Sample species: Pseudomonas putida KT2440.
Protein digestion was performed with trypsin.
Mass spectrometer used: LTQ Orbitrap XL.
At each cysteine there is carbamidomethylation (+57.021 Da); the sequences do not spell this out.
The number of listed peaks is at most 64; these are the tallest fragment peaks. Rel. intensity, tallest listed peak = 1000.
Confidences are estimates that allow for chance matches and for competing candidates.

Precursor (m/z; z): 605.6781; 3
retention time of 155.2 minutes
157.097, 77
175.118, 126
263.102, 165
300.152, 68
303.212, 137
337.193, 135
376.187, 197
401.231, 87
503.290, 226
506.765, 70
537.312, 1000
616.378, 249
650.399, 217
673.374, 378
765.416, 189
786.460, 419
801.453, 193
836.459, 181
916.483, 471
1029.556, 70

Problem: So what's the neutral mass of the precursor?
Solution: The calculation (m/z − 1.00728) × 3 returns 1814.012 Da.

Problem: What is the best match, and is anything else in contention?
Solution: QRLFQLLDGQLAEKR
Certainty: 99%

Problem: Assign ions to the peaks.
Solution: 916.48 (y8) | 786.46 (b6) | 673.37 (b5) | 616.38 (y5) | 503.29 (y4) | 801.45 (y7) | 303.21 (y2) | 337.19 (b5^2) | 175.12 (y1) | 401.23 (y7^2) | 1029.56 (y9) | 506.77 (y9-NH3^2)
Looks chimeric with: FDLADIPPAPR [z=2] - 263.10 (b2) | 376.19 (b3) | 537.31 (y5) | 650.40 (y6) | 836.46 (y8)